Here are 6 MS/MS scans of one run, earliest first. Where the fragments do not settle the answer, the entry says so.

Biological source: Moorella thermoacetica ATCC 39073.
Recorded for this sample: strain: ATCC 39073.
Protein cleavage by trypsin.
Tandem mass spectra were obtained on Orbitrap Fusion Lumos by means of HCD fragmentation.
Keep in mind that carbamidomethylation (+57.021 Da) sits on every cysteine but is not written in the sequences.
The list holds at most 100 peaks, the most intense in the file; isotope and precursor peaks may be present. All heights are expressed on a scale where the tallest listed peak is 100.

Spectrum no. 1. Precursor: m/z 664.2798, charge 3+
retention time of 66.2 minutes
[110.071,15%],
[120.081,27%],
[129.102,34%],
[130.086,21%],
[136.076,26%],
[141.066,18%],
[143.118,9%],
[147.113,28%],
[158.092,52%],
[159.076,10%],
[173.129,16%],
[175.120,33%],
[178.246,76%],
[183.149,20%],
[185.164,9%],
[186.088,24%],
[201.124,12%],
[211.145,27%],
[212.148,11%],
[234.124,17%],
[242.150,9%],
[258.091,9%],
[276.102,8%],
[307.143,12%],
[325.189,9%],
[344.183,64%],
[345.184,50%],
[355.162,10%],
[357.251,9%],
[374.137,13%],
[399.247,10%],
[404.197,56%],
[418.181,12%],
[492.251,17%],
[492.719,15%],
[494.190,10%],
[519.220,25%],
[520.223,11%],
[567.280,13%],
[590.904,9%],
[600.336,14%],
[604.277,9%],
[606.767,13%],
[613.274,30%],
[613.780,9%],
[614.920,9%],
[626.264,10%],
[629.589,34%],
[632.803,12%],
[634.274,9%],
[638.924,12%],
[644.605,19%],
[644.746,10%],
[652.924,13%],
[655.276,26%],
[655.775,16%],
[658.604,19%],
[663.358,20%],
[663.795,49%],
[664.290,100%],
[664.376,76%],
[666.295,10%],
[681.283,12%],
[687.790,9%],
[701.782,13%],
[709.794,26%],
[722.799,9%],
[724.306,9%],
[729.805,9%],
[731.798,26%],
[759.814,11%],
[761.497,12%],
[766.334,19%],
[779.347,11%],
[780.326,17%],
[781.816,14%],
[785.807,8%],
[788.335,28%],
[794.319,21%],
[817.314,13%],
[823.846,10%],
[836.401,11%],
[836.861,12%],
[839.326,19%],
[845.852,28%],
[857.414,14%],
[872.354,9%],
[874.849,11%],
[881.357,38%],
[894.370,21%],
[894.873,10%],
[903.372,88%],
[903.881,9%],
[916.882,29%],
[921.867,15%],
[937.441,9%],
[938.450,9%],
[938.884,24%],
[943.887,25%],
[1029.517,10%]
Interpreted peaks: none made
Best candidate: unidentified

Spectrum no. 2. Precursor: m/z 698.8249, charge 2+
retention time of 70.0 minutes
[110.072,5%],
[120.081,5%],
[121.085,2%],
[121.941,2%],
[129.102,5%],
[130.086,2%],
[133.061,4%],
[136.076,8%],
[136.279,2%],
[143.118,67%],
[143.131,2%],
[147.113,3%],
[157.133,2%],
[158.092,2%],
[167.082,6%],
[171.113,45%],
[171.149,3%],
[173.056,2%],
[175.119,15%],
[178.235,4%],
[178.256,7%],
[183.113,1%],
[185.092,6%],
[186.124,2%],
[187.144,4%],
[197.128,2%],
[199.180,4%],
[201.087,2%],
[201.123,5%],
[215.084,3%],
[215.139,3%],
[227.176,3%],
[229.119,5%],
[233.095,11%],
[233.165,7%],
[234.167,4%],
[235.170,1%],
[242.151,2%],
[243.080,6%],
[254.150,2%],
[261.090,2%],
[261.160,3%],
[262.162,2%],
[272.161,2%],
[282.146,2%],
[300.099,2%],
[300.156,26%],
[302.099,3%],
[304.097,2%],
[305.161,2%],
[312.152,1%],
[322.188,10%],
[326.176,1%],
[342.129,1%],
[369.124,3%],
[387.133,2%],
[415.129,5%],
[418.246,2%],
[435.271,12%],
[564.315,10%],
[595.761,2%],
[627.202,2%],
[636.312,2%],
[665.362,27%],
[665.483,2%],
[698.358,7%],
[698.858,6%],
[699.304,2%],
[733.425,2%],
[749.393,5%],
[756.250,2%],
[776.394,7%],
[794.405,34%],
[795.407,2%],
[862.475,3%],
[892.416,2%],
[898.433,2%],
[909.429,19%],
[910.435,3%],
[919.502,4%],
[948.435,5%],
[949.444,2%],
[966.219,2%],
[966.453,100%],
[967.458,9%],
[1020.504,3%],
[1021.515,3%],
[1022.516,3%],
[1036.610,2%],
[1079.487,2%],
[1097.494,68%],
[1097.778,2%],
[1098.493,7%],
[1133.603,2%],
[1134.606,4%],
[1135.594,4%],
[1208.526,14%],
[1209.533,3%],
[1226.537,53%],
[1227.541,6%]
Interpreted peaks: 175.119 y1, 322.188 y2, 435.271 y3, 564.315 y4, 665.362 y5, 794.405 y6, 909.429 y7, 966.453 y8, 1097.494 y9, 1226.537 y10, 171.113 b2, 300.156 b3, 158.092 y1-NH3, 305.161 y2-NH3, 418.246 y3-NH3, 776.394 y6-H2O, 948.435 y8-H2O, 1079.487 y9-H2O, 1208.526 y10-H2O, 282.146 b3-H2O, 143.118 a2, 272.161 a3, 173.056 int GD, 201.123 int VE-CO, 229.119 int VE, 233.095 int EM-CO, 233.165 int LF-CO, 243.080 int EM-H2O, 261.090 int EM, 261.160 int LF, 302.099 int GDE, 304.097 int MGD, 120.081 immonium F, 795.407 y6 isotope, 910.435 y7 isotope, 949.444 y8-H2O isotope, 967.458 y8 isotope, 1098.493 y9 isotope, 1209.533 y10-H2O isotope, 1227.541 y10 isotope
Best candidate: AVEMGDETELFR
Confidence: secure, 99%

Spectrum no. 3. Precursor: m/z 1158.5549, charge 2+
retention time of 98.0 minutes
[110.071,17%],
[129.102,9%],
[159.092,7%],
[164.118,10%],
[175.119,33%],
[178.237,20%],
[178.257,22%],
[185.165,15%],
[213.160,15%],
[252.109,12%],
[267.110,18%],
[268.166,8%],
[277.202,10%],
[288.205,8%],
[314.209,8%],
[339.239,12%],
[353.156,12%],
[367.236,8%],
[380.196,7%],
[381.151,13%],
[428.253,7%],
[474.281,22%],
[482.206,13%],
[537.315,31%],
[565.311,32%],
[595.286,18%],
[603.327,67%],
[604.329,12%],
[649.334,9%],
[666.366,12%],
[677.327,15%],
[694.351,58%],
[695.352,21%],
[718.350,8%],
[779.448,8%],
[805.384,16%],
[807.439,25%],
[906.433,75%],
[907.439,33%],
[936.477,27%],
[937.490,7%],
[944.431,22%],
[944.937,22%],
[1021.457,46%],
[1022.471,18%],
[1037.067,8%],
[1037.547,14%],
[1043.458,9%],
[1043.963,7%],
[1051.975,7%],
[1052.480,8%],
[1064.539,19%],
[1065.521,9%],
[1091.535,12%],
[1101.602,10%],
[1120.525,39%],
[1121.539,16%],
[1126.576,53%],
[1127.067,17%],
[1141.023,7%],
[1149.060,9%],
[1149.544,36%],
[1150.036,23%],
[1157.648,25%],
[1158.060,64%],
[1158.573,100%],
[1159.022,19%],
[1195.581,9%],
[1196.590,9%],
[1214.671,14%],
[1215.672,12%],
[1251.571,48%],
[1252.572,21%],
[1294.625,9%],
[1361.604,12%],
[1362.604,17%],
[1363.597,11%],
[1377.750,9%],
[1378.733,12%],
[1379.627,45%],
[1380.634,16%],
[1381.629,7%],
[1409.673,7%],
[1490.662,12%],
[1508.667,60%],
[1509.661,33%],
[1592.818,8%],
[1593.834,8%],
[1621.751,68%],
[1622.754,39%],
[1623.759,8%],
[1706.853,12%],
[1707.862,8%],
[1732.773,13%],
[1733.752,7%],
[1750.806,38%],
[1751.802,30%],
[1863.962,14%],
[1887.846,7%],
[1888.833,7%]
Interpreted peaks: 175.119 y1, 288.205 y2, 474.281 y3, 603.327 y4, 718.350 y5, 805.384 y6, 906.433 y7, 1021.457 y8, 1120.525 y9, 1251.571 y10, 1379.627 y11, 1508.667 y12, 1621.751 y13, 1750.806 y14, 1887.846 y15, 944.431 y15++, 1051.975 y17++, 213.160 b2, 314.209 b3, 428.253 b4, 565.311 b5, 694.351 b6, 807.439 b7, 936.477 b8, 1064.539 b9, 1195.581 b10, 1409.673 b12, 1361.604 y11-H2O, 1362.604 y11-NH3, 1490.662 y12-H2O, 1732.773 y14-H2O, 1733.752 y14-NH3, 1043.458 y17-NH3++, 677.327 b6-NH3, 185.165 a2, 537.315 a5, 1149.060 p-H2O++, 1149.544 p-NH3++, 1158.060 p++, 252.109 int NH, 267.110 int HE, 353.156 int TNH, 380.196 int HEL, 381.151 int NHE, 110.071 immonium H, 159.092 immonium W, 604.329 y4 isotope, 695.352 b6 isotope, 907.439 y7 isotope, 944.937 y15++ isotope, 1043.963 y17-NH3++ isotope, 1052.480 y17++ isotope, 1150.036 p-NH3++ isotope, 1196.590 b10 isotope, 1252.572 y10 isotope, 1363.597 y11-NH3 isotope, 1380.634 y11 isotope, 1381.629 y11 2nd isotope, 1509.661 y12 isotope, 1622.754 y13 isotope, 1623.759 y13 2nd isotope, 1751.802 y14 isotope
Best candidate: VLTNHELEQMVDTSDEWIR as its M+1 isotope
Confidence: secure, 99%

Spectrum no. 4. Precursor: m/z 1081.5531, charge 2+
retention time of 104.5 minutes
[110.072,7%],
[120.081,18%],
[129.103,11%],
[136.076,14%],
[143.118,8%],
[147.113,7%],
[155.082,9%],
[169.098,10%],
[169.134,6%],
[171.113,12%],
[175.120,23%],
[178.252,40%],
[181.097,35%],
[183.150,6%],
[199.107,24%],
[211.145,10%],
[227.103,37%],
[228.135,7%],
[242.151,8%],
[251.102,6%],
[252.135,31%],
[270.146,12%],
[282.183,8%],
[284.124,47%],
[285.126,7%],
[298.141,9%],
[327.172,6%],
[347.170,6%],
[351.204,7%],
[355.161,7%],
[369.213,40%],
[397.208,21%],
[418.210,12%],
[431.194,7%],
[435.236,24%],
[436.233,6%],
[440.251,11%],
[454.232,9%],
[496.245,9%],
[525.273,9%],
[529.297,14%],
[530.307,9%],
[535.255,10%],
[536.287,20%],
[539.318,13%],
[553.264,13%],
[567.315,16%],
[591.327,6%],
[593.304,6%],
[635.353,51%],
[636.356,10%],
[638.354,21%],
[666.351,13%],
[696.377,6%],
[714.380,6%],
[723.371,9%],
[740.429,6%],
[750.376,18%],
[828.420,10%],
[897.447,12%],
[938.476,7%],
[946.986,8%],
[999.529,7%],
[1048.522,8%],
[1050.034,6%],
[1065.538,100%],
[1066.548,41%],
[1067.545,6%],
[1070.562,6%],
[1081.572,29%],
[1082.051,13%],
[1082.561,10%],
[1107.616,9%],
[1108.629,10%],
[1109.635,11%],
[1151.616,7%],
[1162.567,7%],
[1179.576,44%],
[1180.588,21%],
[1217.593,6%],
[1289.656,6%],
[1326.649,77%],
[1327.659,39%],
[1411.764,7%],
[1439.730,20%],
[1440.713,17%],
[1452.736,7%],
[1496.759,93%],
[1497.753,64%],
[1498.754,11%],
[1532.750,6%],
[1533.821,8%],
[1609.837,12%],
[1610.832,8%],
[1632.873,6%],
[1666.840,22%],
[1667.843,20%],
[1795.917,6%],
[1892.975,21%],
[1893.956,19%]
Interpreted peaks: 175.120 y1, 435.236 y3, 536.287 y4, 635.353 y5, 750.376 y6, 897.447 y7, 1065.538 y9, 1179.576 y10, 1326.649 y11, 1439.730 y12, 1496.759 y13, 1609.837 y14, 1666.840 y15, 1795.917 y16, 1892.975 y17, 946.986 y17++, 199.107 b2, 270.146 b3, 496.245 b5, 553.264 b6, 666.351 b7, 723.371 b8, 418.210 y3-NH3, 1048.522 y9-NH3, 1162.567 y10-NH3, 938.476 y17-NH3++, 181.097 b2-H2O, 252.135 b3-H2O, 535.255 b6-H2O, 171.113 a2, 242.151 a3, 638.354 a7, 169.098 int AP, 227.103 int PE, 228.135 int GIG, 284.124 int PEG, 298.141 int APE, 355.161 int APEG, 397.208 int PEGI, 431.194 int PAFD, 454.232 int PEGIG, 567.315 int PEGIGI, 120.081 immonium F, 136.076 immonium Y, 285.126 int PEG isotope, 636.356 y5 isotope, 1066.548 y9 isotope, 1067.545 y9 2nd isotope, 1180.588 y10 isotope, 1327.659 y11 isotope, 1497.753 y13 isotope, 1498.754 y13 2nd isotope, 1610.832 y14 isotope, 1667.843 y15 isotope
Best candidate: PTAPEGIGIFNPAFDVTPYR
Confidence: secure, 99%

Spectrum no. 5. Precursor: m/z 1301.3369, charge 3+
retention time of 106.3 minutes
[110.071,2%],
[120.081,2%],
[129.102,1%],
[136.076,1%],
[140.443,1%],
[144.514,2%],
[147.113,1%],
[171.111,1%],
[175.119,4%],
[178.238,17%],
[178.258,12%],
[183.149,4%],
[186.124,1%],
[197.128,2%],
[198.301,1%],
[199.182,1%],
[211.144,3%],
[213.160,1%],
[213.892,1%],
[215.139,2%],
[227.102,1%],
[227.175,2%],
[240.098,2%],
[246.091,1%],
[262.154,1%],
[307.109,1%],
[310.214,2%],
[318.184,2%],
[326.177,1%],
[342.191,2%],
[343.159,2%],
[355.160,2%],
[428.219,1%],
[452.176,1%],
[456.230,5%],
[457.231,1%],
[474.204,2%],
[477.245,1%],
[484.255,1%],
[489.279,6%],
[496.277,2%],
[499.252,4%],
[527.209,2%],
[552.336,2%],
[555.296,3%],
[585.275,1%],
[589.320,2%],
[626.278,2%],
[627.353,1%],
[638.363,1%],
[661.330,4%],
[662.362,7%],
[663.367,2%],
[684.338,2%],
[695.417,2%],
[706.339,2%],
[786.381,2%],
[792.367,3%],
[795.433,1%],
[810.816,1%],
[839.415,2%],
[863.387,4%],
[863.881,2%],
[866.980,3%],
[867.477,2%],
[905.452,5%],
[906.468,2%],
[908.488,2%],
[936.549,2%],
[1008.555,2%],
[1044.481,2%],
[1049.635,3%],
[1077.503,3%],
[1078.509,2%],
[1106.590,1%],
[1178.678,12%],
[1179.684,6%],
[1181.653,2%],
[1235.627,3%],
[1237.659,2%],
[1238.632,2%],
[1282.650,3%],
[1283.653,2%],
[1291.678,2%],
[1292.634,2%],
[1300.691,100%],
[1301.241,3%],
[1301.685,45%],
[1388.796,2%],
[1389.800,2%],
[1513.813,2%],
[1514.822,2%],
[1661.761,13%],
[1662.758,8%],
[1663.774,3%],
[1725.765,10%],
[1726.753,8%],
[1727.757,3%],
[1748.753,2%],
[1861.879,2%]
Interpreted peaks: 175.119 y1, 262.154 y2, 489.279 y4, 661.330 y6, 792.367 y7, 905.452 y8, 1077.503 y10, 1725.765 y15, 863.387 y15++, 171.111 b2, 428.219 b4, 499.252 b5, 627.353 b6, 936.549 b9, 1049.635 b10, 1178.678 b11, 638.363 b12++, 1388.796 b13, 866.980 b16++, 1661.761 y15-CH4SO, 1861.879 y17-CH4SO, 310.214 int PVL, 343.159 int NVE, 355.160 int PEQ, 456.230 int PIMN, 474.204 int MNVE, 552.336 int PVLLE, 555.296 int PIMNV, 684.338 int PIMNVE, 120.081 immonium F, 457.231 int PIMN isotope, 863.881 y15++ isotope, 867.477 b16++ isotope, 1078.509 y10 isotope, 1179.684 b11 isotope, 1389.800 b13 isotope, 1662.758 y15-CH4SO isotope, 1663.774 y15-CH4SO 2nd isotope
Best candidate: AVEQAKPVLLEPIMNVEITVPEQFM[Oxidation]GDIMGDLNSR as its M+2 isotope
Confidence: probable, 90%

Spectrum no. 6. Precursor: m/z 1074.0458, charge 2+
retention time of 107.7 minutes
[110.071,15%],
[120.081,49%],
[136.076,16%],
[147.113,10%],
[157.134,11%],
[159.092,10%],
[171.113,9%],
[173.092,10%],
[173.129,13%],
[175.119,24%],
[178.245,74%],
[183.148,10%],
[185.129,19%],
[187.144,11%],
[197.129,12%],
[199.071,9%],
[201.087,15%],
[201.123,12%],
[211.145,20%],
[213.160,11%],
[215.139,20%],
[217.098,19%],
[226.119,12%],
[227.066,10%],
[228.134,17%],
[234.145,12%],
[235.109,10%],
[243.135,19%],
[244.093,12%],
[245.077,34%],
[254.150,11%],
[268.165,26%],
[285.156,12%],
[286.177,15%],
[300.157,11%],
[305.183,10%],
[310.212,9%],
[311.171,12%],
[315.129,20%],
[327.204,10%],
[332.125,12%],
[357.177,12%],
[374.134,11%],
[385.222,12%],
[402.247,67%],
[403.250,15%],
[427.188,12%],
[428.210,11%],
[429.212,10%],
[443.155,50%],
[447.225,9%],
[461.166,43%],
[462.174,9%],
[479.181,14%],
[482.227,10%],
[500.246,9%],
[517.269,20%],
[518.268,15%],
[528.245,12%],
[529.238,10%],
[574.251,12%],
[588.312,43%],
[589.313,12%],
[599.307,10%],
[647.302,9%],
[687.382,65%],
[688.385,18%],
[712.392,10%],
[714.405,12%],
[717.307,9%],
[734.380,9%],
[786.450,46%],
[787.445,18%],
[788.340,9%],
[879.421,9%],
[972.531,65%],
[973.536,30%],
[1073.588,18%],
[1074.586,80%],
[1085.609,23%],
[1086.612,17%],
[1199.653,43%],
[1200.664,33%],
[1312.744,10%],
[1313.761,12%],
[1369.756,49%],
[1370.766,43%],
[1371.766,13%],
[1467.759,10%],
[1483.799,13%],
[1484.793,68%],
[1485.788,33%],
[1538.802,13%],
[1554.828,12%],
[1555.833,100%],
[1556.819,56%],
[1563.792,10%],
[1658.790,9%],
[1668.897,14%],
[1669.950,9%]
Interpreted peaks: 175.119 y1, 402.247 y3, 517.269 y4, 588.312 y5, 687.382 y6, 786.450 y7, 972.531 y8, 1085.609 y9, 1199.653 y10, 1312.744 y11, 1369.756 y12, 1484.793 y13, 1555.833 y14, 1668.897 y15, 245.077 b2, 479.181 b4, 385.222 y3-NH3, 500.246 y4-NH3, 1467.759 y13-NH3, 734.380 y13-NH3++, 1538.802 y14-NH3, 227.066 b2-H2O, 374.134 b3-H2O, 461.166 b4-H2O, 574.251 b5-H2O, 157.134 int IA-CO, 171.113 int GL, 173.129 int SI-CO, 185.129 int IA, 201.123 int SI, 217.098 int FS-H2O, 228.134 int LN, 235.109 int FS, 244.093 int AN[Deamidated]G, 285.156 int GLN, 300.157 int IAN[Deamidated], 357.177 int IAN[Deamidated]G, 120.081 immonium F, 159.092 immonium W, 403.250 y3 isotope, 462.174 b4-H2O isotope, 589.313 y5 isotope, 688.385 y6 isotope, 973.536 y8 isotope, 1086.612 y9 isotope, 1200.664 y10 isotope, 1370.766 y12 isotope, 1371.766 y12 2nd isotope, 1485.788 y13 isotope
Best candidate: EDFSIAN[Deamidated]GLNLWVVADNLR
Confidence: secure, 99%